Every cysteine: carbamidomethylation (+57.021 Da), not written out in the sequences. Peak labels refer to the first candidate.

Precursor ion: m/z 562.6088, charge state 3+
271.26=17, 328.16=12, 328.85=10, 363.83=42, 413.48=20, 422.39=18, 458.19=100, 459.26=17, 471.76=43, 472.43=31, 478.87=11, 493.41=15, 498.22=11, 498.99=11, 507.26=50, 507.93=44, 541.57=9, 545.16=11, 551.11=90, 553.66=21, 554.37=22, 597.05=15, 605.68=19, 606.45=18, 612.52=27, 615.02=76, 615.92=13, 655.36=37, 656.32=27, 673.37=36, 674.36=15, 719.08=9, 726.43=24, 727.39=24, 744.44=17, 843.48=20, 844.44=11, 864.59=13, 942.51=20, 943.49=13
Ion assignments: 458.19: y4 | 673.37: y6 +NT | 744.44: y7 +A | 478.87: y9++ +LV | 942.51: b9 | 471.76: b9++ | 507.26: b10++ +A | 615.02: b12++ +NT | 727.39: y7-NH3 | 719.08: b14-H2O++ | 413.48: b8-H2O++ or y8-H2O++ | 422.39: y8++ or b8++ | 726.43: y14++ or y7-H2O | 843.48: y8 or b8 | 674.36: y6 isotope | 943.49: b9 isotope
Putative IDs: {"YASHSPSLVANTPEGR": "firm, 99%"}
Modifications: none; Theoretical neutral mass: 1684.8169 Da; Error: -7.3 ppm; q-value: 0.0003; Taxon: Chlamydomonas reinhardtii; Measured neutral mass: 1684.805 Da; Residues whose order the peaks leave open: Y1-S7, L8-V9, N11-T12, P13-R16

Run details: Origin (species): Chlamydomonas reinhardtii. Recorded for this sample: run type: fraction series; strain: UTEX 2337 (cell wall-less); material: whole cells; extract: nuclear extract (CelLytic PN kit); method: size exclusion fractionation (BioSep-SEC-s4000), Orbitrap Fusion; fraction: 34. For digestion, trypsin was used. Fragments were measured at unit resolution, so match them within 0.5 m/z.